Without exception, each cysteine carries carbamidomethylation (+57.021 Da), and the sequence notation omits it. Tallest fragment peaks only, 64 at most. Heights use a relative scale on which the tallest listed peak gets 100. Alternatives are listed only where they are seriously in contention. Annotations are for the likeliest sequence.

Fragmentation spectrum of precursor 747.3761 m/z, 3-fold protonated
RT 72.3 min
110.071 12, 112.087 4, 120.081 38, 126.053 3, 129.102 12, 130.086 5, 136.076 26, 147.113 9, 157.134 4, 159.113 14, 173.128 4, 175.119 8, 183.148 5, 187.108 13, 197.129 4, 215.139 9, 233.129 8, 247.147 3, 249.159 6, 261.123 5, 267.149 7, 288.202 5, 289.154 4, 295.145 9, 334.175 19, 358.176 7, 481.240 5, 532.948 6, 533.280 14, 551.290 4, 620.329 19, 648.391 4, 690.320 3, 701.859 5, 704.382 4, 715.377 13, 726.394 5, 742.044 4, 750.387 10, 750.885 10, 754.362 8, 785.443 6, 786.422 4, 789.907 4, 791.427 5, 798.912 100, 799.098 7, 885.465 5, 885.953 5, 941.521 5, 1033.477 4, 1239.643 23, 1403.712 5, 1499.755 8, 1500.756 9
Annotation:
  175.119 y1 +R
  648.391 y6
  785.443 y7 +H
  1239.643 y11
  620.329 y11++
  701.859 y12++ +Y
  1499.755 y13 +P
  750.387 y13++
  798.912 y14++ +P
  187.108 b2 +SV
  334.175 b3 +F
  481.240 b4 +F
  789.907 y14-H2O++
  159.113 a2
  233.129 int YP-CO
  261.123 int YP
  267.149 int FF-CO
  295.145 int FF
  358.176 int YPP
  110.071 Imm-H
  112.087 Imm-R-NH3
  120.081 Imm-F
  136.076 Imm-Y
  750.885 y13++ isotope
  1500.756 y13 isotope
Likeliest peptide: SVFFYPPYPDEIHGVFAVR (confident, 99%)
Mods: none; Theoretical neutral mass: 2239.1102 Da; Cleavages seen: 10 of 18; Measured neutral mass: 2239.106 Da; Stretches of unproven order: S1-V2, P9-I12, G14-V18

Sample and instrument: Organisms in this study: Homo sapiens and Mus musculus. Digestion of the proteins employed trypsin. Frag. method: HCD.